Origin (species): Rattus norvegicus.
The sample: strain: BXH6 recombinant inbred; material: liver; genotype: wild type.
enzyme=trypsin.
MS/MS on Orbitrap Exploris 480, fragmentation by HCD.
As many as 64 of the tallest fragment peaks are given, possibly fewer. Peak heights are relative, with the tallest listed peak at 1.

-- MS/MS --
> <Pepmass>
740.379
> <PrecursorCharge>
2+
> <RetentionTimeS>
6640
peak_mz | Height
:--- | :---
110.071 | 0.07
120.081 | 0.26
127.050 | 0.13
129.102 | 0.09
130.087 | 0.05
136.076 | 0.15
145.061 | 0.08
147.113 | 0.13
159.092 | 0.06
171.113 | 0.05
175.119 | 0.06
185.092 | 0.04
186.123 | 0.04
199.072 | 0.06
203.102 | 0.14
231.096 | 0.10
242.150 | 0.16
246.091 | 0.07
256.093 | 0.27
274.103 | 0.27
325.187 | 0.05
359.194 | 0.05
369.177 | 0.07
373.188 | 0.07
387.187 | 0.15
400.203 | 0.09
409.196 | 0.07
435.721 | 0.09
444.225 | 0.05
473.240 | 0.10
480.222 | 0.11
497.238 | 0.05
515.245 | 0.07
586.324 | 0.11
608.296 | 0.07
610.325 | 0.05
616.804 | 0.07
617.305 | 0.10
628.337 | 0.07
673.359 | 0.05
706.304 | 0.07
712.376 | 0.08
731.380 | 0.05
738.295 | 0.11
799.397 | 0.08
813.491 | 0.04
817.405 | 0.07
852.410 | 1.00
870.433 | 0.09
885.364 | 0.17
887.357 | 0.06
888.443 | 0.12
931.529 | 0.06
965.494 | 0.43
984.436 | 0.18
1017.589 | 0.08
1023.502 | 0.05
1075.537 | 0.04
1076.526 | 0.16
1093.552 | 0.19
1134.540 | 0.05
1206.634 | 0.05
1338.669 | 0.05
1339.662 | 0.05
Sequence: GSELQLPFQAC[Methylthio]LK (high, 90%)
Molecular formula: C65H106N16O19S2; Cleavages seen: 7 of 12; Organism: Rattus norvegicus; Neutral mass: 1478.743 Da; Residues whose order the peaks leave open: G1-S2, P7-A10, C11-L12
Annotated peaks: y(1) 147.113; y(3) 409.196; y(7) 852.410; y(8) 965.494; y(9) 1093.552; y(10) 1206.634; b(2) 145.061; b(3) 274.103; b(4) 387.187; b(5) 515.245; y(1)-18 129.102; y(1)-17 130.087; y(9)-17 1076.526; b(2)-18 127.050; b(3)-18 256.093; b(4)-18 369.177; b(5)-18 497.238; b(6)-18 610.325; a(4) 359.194; int(LQ) 242.150; int(PFQ) 373.188; int(PFQA) 444.225; int(PFQAC[Methylthio]L) 706.304; Imm-F 120.081